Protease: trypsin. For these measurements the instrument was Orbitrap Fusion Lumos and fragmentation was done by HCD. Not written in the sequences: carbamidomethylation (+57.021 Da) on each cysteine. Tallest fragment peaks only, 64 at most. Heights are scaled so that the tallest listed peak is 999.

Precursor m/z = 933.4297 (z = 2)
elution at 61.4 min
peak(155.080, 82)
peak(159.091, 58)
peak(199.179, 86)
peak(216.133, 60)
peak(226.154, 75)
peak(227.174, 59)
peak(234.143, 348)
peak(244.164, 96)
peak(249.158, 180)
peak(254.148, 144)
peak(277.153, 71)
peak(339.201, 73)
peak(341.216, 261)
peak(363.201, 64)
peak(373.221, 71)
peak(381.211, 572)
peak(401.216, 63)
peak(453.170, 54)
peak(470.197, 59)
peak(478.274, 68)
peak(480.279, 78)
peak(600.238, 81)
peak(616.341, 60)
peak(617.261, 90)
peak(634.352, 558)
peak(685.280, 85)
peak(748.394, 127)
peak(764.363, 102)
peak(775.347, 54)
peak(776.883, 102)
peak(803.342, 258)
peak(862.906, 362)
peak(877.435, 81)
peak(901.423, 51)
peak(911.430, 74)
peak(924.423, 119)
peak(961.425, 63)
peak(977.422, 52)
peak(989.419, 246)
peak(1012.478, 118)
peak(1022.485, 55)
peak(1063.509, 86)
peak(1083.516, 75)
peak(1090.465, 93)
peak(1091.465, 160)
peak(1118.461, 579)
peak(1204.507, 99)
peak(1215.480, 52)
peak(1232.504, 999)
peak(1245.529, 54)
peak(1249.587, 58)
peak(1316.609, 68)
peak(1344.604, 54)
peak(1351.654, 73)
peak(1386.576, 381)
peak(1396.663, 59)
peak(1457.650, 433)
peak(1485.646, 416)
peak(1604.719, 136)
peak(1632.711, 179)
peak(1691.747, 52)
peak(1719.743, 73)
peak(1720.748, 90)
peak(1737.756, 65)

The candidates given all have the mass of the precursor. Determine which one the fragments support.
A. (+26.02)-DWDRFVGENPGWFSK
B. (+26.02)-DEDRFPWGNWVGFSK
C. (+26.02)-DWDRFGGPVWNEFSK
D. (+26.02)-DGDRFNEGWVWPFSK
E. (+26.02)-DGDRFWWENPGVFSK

E, peptide (+26.02)-DGDRFWWENPGVFSK. How many b and y ions match? 6 for A, 6 for B, 8 for C, 12 for D and 21 for E.

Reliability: 0.85
Annotation: {"234.143": "y2+", "381.211": "y3+", "480.279": "y4+", "634.352": "y6+", "748.394": "y7+", "877.435": "y8+", "1063.509": "y9+", "1249.587": "y10+", "1396.663": "y11+", "776.883": "y12++", "862.906": "y14++", "470.197": "b4+", "617.261": "b5+", "803.342": "b6+", "989.419": "b7+", "1118.461": "b8+", "1232.504": "b9+", "1386.576": "b11+", "1485.646": "b12+", "1632.711": "b13+", "1719.743": "b14+", "216.133": "y2-H2O+", "363.201": "y3-H2O+", "616.341": "y6-H2O+", "453.170": "b4-NH3+", "600.238": "b5-NH3+", "1215.480": "b9-NH3+", "685.280": "b11-NH3++", "775.347": "a6+", "961.425": "a7+", "1090.465": "a8+", "1204.507": "a9+", "1457.650": "a12+", "1604.719": "a13+", "1691.747": "a14+", "924.423": "p-H2O++", "155.080": "int PG", "254.148": "int PGV", "401.216": "int PGVF", "159.091": "immonium W", "1720.748": "b14+ M+1"}